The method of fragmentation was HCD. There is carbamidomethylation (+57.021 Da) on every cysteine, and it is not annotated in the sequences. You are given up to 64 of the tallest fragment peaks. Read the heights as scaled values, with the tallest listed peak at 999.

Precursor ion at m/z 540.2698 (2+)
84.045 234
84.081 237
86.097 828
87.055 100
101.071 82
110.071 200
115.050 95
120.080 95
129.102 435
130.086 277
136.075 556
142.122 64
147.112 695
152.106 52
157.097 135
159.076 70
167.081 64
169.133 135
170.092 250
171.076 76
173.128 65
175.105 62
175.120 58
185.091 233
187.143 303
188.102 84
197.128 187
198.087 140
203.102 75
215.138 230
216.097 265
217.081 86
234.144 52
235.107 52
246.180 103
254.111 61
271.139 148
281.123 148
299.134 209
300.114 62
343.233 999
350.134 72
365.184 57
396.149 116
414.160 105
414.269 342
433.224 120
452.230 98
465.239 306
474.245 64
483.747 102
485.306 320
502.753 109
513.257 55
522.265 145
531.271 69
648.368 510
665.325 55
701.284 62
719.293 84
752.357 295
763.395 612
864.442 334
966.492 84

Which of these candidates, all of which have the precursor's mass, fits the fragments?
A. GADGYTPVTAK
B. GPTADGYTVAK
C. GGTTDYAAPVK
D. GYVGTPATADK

GGTTDYAAPVK, choice C. Number of matched b and y ions: 1 for A, 1 for B, 10 for C and 1 for D.

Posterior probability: 0.99
Annotation: 343.23 [y3], 147.11 [y1], 763.40 [y7], 136.08 [immonium Y], 648.37 [y6], 129.10 [y1-H2O], 414.27 [y4], 864.44 [y8], 485.31 [y5], 130.09 [y1-NH3], 216.10 [b3], 84.08 [immonium K-NH3], 185.09 [int(TT-H2O)], 299.13 [b4-H2O], 197.13 [int(PV)], 198.09 [b3-H2O], 169.13 [int(PV-CO)], 502.75 [y10-H2O(2+)], 414.16 [b5-H2O], 246.18 [y2], 87.06 [a2], 115.05 [b2], 217.08 [int(TD)], 719.29 [b8-H2O], 188.10 [a3], 203.10 [int(TT)], 350.13 [int(DYA)], 159.08 [int(GT)], 474.25 [y9-H2O(2+)], 175.11 [int(TT-CO)], 235.11 [int(YA)]